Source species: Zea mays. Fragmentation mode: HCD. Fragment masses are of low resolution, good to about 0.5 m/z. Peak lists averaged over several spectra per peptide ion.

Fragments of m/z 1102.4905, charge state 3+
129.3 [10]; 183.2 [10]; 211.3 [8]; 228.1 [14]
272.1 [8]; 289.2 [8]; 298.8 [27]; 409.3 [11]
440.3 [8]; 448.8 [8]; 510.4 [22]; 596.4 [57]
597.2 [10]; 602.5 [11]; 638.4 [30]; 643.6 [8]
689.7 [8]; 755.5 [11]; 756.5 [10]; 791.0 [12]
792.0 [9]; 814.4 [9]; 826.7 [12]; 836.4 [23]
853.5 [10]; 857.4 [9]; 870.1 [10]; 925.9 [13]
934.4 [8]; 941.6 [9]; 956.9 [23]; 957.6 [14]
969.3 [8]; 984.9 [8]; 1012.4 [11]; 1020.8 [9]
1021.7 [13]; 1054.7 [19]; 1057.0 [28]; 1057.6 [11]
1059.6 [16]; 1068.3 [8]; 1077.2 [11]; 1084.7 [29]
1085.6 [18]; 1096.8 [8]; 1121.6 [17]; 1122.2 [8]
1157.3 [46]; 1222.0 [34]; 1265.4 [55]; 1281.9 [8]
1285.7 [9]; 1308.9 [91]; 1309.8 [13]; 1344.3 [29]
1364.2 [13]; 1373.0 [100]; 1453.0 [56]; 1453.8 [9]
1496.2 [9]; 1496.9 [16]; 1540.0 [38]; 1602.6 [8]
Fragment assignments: 211.3: b(2)-NH3+; 228.1: b(2)+; 272.1: y(2)+; 298.8: y(5)++; 596.4: y(5)+; 597.2: y(5)+ isotope; 638.4: y(21)+++; 755.5: y(16)++; 791.0: y(17)++; 826.7: y(18)++; 836.4: a(9)+; 870.1: y(19)++; 956.9: y(21)++; 984.9: b(22)++; 1021.7: y(22)++; 1057.0: y(23)++; 1068.3: b(24)-H2O++; 1121.6: y(24)++; 1157.3: y(25)++; 1222.0: y(26)++; 1265.4: y(27)++; 1281.9: y(12)+; 1308.9: y(28)++; 1344.3: y(29)++; 1373.0: y(30)++; 1453.0: y(31)++ or y(15)+; 1496.2: y(32)++; 1540.0: y(33)++
Proposed peptides: {"LNSSC(+57.02)GASSEAEAESSSAAGGGGEGAELADAPRPR": "almost certain"}
Share of listed intensity explained: 66%
Backbone bonds with an ion: 20 of 34